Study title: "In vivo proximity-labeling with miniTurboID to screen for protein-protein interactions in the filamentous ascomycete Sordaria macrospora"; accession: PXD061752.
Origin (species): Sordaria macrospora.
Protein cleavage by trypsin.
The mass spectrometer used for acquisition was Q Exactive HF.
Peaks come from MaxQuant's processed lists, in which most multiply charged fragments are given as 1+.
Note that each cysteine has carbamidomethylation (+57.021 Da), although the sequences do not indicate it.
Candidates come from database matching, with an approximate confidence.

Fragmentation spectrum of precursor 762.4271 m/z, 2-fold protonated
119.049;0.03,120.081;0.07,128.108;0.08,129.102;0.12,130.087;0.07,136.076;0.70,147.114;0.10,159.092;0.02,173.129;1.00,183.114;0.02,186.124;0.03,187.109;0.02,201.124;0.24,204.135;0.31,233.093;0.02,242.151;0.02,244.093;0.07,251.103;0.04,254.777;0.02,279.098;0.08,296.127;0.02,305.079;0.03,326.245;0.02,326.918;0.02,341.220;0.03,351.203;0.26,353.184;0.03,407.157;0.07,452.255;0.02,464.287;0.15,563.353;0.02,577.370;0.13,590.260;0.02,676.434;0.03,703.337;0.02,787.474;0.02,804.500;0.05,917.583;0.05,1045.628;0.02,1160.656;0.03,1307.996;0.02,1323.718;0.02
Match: SIYDQLQVLLFGK
Estimated probability: 0.99
Mods: none
Calculated mass: 1522.8395 Da
Mass error: +0.1 ppm
Protein: ADP/ATP translocase (SMACR_08176, A0A8S8ZKH8)
Protein positions: 294-306
Observed mass: 1522.840 Da
Residues the ladder does not order: S1-I2, Y3-Q5
Peak annotations: {"imm. F": 120.08, "y1-H2O": 129.10, "y1-NH3": 130.09, "imm. Y": 136.08, "y1": 147.11, "a2": 173.13, "b2-H2O": 183.11, "y2-H2O": 186.12, "y2-NH3": 187.11, "b2": 201.12, "y2": 204.14, "internal QL": 242.15, "internal DQ": 244.09, "internal YD-CO": 251.10, "internal YD": 279.10, "internal VLL": 326.25, "internal LQV": 341.22, "y3": 351.20, "internal YDQ": 407.16, "y4": 464.29, "y5": 577.37, "y6": 676.43, "b6-NH3": 703.34, "y7-NH3": 787.47, "y7": 804.50, "y8": 917.58}